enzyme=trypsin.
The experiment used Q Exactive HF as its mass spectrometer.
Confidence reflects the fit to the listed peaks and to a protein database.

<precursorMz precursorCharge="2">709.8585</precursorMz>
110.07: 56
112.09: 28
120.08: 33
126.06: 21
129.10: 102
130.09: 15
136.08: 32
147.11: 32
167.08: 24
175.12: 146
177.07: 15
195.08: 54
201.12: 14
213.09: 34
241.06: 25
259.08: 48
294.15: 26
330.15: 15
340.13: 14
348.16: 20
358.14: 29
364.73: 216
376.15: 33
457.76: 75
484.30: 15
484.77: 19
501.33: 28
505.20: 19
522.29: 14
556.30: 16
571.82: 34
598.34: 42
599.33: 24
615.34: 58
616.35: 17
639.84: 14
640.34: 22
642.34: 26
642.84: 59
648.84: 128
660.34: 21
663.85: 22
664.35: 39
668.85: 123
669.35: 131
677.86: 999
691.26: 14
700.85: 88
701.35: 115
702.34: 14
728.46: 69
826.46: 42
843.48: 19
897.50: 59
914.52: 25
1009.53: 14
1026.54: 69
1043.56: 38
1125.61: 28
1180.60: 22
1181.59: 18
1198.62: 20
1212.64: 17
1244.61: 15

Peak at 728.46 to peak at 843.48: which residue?
The residue mass of aspartate (D) is 115.03, which matches the gap of 115.02.

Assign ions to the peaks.
y1 = 175.12, y4 = 501.33, y6 = 728.46, y6(2+) = 364.73, y7 = 843.48, y8 = 914.52, y8(2+) = 457.76, y9 = 1043.56, y9(2+) = 522.29, y10(2+) = 571.82, y11(2+) = 615.34, b3 = 376.15, b4 = 505.20, b6 = 691.26, b11 = 1244.61, y4-NH3 = 484.30, y5-NH3 = 598.34, y7-NH3 = 826.46, y8-NH3 = 897.50, y9-NH3 = 1026.54, y10-NH3 = 1125.61, y11-NH3 = 1212.64, b2-CH4SO = 213.09, b2-H2O = 259.08, b3-H2O = 358.14, b11-CH4SO = 1180.60, a3 = 348.16, precursor-CH4SO(2+) = 677.86, precursor-H2O(2+) = 700.85, precursor-NH3(2+) = 701.35, Imm-R-NH3 = 112.09

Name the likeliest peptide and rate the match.
(+42.01)-M(+15.99)SVEADINGLRR
Confidence: high

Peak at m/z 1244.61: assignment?
The ion b11 accounts for m/z 1244.61: the first 11 residues (MSVEADINGLR), charge 1+.

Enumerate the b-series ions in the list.
b3, b4, b6 and b11.